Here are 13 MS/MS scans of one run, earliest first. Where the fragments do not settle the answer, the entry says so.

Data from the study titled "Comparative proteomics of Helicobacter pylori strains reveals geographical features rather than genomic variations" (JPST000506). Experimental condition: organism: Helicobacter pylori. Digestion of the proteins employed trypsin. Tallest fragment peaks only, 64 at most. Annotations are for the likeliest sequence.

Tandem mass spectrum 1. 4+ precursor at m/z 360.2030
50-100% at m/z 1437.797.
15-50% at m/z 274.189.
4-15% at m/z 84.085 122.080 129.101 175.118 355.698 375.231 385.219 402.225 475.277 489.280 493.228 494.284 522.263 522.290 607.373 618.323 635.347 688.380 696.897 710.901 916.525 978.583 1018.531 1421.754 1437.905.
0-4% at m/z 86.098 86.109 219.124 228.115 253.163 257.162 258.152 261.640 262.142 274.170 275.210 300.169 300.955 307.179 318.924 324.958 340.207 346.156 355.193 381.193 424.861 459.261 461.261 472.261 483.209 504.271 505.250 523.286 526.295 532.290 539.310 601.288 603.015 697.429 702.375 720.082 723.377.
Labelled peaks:
immonium L/I 86.098
y1 175.118
b2-NH3 253.163
y2-NH3 257.162
b4^2 261.640
y2 274.189
b8^3 355.193
prec-H2O^4 355.698
y3 375.231
b3 385.219
y6^2 402.225
y4-NH3 472.261
y4 489.280
b4-H2O 504.271
b4-NH3 505.250
b8-H2O^2 523.286
b8^2 532.290
y5-NH3 601.288
y5 618.323
y7 916.525
prec 1437.797
Hits:
1. LRDHLK[+57.0215]ENTVR, 75%
2. other, 25%

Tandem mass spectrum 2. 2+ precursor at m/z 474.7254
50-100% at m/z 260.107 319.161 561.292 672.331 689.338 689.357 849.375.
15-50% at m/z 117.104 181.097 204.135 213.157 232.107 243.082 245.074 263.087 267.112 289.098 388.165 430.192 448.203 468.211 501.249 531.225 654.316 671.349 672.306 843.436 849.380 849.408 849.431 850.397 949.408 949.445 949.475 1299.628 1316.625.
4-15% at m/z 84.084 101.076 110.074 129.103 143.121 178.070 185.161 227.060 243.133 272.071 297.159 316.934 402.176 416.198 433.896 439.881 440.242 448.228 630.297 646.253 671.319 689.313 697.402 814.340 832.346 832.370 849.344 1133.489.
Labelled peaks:
y1-H2O 129.103
y2 204.135
a2 232.107
int(LE) 243.133
b2 260.107
int(C[+57.0215]Q) 289.098
y3 319.161
b3 388.165
y4-H2O 430.192
y4 448.203
b4 501.249
int(C[+57.0215]QLE) 531.225
y5 561.292
b5 630.297
y6-H2O 671.349
y6-NH3 672.331
y6 689.338
y7-NH3 832.346
y7 849.375
Hits:
1. VC[+57.0215]QLEN[+0.9840]GK, 99%
Molecular formula: C38H65N11O15S; Calculated monoisotopic mass: 947.4382 Da; Precursor mass error: -2.1 ppm; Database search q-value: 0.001; Order taken from the database: G7-K8

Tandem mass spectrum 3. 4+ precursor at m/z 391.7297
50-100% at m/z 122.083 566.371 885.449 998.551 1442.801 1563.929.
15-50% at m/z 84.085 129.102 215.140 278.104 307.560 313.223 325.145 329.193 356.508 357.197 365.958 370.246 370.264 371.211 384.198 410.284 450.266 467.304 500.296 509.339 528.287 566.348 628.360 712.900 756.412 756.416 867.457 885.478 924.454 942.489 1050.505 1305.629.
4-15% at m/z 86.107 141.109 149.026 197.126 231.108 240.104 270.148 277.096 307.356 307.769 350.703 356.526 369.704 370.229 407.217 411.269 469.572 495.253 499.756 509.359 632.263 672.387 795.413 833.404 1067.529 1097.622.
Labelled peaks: no assignments
Hits: no reliable match

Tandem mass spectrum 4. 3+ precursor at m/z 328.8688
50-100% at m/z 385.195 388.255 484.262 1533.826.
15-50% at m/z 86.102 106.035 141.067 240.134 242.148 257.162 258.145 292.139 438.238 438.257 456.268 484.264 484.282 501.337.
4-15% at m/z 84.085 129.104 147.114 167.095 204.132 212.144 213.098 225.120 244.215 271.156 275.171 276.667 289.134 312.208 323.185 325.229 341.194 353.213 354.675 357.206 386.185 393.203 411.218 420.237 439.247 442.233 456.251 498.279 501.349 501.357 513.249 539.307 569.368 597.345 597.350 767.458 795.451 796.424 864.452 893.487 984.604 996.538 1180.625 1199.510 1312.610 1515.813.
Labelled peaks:
y1-H2O 129.104
y1 147.114
y2-H2O 257.162
y2-NH3 258.145
b2 271.156
y2 275.171
a3 357.206
b3 385.195
y3 388.255
a4 456.268
b4 484.262
y4 501.337
b5 597.345
Hits:
1. [+57.0215]-GRNVLIQK, 70%
2. other, 30%

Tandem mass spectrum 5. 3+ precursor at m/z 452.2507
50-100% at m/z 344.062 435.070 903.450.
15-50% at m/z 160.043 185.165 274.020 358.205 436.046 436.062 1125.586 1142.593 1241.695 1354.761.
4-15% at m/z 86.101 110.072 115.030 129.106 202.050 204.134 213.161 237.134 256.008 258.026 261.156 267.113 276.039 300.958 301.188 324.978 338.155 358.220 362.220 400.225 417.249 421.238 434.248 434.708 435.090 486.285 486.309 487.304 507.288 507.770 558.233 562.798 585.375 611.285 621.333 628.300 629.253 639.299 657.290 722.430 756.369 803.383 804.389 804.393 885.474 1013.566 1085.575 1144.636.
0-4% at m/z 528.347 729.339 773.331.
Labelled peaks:
immonium H 110.072
a2 185.165
y1 204.134
b2 213.161
y2 261.156
y3 358.205
y4 486.309
y8^2 507.288
int(EYQH) 558.233
y9-H2O^2 562.798
y5 585.375
y10^2 621.333
y6 722.430
y8 1013.566
y9-NH3 1125.586
y9 1142.593
Hits:
1. IVEYQHVKPGK[+57.0215], 70%
2. other, 30%

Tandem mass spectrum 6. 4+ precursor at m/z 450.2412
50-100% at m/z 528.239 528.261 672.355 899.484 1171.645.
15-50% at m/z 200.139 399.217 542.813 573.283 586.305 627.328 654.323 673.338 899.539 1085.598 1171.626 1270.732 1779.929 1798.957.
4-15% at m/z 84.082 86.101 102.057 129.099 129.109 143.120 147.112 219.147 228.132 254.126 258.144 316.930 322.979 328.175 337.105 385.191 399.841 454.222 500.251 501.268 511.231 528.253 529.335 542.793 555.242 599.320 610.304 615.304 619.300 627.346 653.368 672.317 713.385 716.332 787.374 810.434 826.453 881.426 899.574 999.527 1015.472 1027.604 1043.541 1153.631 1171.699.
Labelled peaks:
immonium K-NH3 84.082
immonium E 102.057
y1 147.112
y2-NH3 258.144
b2 328.175
b3 399.217
b4-NH3 511.231
b4 528.253
y10^2 542.813
b5-NH3 610.304
b5 627.328
y12-NH3^2 627.346
prec^2 899.484
y9 1027.604
y11-H2O 1153.631
y11 1171.626
y12 1270.732
Hits:
1. [+57.0215]-NRAEVSGGGRKPWAQK, 35%
2. other, 65%

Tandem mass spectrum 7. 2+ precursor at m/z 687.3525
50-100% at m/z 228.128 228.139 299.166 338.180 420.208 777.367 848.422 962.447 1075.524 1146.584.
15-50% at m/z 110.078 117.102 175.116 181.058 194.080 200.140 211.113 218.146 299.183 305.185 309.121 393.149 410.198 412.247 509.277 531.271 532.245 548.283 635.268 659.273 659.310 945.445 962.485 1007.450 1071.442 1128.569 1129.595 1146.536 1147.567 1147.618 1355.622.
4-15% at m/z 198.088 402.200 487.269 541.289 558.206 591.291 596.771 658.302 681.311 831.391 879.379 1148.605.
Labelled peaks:
a2 200.140
y2 218.146
b3 299.166
y3 305.185
y4-H2O 402.200
b4 412.247
y4 420.208
b5-NH3 509.277
y6-H2O 658.302
y6-NH3 659.310
y7 777.367
y8-NH3 831.391
y8 848.422
y9-NH3 945.445
y9 962.447
y10 1075.524
y11-H2O 1128.569
y11 1146.584
Hits:
1. VQALNATQQN[+0.9840]SAK, 90%
Molecular formula: C56H96N18O22; Calculated monoisotopic mass: 1372.6947 Da; Precursor mass error: -3.1 ppm; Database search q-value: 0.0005; Order taken from the database: V1-Q2, T7-Q9, A12-K13

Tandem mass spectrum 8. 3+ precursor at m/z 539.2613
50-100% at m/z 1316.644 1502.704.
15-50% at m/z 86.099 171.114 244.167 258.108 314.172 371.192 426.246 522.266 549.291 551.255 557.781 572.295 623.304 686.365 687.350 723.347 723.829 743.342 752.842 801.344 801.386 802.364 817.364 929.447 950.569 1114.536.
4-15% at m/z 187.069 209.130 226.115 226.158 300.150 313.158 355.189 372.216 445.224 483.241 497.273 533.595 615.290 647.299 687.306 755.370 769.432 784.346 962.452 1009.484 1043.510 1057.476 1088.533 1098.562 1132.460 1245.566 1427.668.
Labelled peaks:
immonium L/I 86.099
b2 171.114
y2 244.167
int(EQ) 258.108
b3 300.150
b4 371.192
int(MANK) 445.224
y9^2 522.266
prec-NH3^3 533.595
y10^2 557.781
y5 572.295
y11^2 623.304
b7 687.306
y13^2 723.347
y14-NH3^2 743.342
y7-NH3 784.346
y7 801.386
b9 929.447
y9 1043.510
y10 1114.536
y11 1245.566
y12 1316.644
y13-H2O 1427.668
y14 1502.704
Hits:
1. LGEAMANKNN[+0.9840]AEQPK, 45%
2. LGEAMANKN[+0.9840]NAEQPK, 30%
3. LGEAMANKNNAEQ[+0.9840]PK, 25%

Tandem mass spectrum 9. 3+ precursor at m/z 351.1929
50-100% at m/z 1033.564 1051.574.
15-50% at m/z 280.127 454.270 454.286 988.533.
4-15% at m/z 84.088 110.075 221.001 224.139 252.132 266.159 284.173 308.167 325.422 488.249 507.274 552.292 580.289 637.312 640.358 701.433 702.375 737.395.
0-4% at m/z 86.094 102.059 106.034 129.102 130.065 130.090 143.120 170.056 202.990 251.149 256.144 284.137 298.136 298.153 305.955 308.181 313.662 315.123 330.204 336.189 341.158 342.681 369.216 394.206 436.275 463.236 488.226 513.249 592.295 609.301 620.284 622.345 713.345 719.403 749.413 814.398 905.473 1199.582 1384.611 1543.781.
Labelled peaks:
immonium L/I 86.094
y1-H2O 129.102
y2-H2O 266.159
y2 284.173
b2-NH3 298.136
b3-H2O 394.206
y4 454.270
b4-H2O 580.289
b5-H2O 637.312
y5 640.358
y6 737.395
b7 905.473
prec 1051.574
Hits:
1. [+57.0215]-EKPWGIHK, 30%
2. EK[+57.0215]PWGIHK, 5%
3. other, 65%

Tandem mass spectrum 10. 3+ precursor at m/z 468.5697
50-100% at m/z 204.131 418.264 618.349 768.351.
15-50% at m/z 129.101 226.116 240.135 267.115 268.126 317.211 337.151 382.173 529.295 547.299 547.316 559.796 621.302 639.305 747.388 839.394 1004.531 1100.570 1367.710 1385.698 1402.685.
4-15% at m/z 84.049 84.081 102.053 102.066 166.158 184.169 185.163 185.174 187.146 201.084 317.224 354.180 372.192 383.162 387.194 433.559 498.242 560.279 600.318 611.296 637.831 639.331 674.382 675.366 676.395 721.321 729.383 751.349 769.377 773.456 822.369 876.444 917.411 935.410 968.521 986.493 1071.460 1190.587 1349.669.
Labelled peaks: no assignments
Hits: not identified

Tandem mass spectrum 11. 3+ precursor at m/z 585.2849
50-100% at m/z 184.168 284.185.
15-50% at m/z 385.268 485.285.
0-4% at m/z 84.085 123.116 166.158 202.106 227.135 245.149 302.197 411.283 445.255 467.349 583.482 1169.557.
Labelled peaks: no assignments
Hits: unassigned

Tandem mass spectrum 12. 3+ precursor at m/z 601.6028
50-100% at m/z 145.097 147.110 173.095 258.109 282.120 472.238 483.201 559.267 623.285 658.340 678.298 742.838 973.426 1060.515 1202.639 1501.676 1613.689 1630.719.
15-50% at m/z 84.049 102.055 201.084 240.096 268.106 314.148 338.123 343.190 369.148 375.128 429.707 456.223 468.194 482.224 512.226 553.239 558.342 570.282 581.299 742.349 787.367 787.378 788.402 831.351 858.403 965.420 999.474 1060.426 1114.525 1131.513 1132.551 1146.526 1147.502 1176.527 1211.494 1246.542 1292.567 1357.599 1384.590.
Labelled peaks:
immonium E 102.055
a2 145.097
b2 173.095
int(EQ) 258.109
int(SH[+57.0215]) 282.120
int(QNA) 314.148
y7^2 429.707
y3 472.238
y4 559.267
y11^2 623.285
y5 658.340
y12-H2O^2 678.298
y13-NH3^2 742.838
y6 787.378
y7 858.403
y8 973.426
y10 1131.513
y13 1501.676
y14-NH3 1613.689
y14 1630.719
Hits:
1. TAEQQNASDAEVSH[+57.0215]MK, 65%
2. TAEQQNASDAEVSHM[+57.0215]K, 5%
3. other, 30%

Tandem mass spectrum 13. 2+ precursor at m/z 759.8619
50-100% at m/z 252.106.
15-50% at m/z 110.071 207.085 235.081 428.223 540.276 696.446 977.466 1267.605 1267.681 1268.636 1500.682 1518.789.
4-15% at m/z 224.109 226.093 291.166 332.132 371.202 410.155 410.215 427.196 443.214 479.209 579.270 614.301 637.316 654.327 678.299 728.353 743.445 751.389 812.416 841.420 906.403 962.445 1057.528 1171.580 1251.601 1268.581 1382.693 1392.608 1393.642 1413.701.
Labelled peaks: no assignments
Hits: unassigned